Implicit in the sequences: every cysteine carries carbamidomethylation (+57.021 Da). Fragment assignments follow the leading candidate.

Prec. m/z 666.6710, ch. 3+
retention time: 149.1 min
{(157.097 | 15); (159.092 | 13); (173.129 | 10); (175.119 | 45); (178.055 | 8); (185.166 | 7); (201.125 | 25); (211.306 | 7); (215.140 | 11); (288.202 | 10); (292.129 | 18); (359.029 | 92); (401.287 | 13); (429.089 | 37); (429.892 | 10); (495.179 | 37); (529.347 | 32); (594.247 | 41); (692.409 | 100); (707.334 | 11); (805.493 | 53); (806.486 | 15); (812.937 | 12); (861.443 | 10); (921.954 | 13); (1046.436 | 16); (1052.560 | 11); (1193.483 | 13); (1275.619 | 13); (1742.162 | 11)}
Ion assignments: y5 at 692.409; y6 at 805.493; y1 at 175.119; y4 at 529.347; int(YQ) at 292.129; b8 at 1046.436; b1 at 157.097; y3 at 401.287; y2 at 288.202
Top hit: (+43.01)-LSNDHICYFLYQILR
How sure: 75%

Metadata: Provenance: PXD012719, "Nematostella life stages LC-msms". Source species: Nematostella vectensis. Digest: trypsin. Mass spectrometer Q Exactive, fragmentation HCD.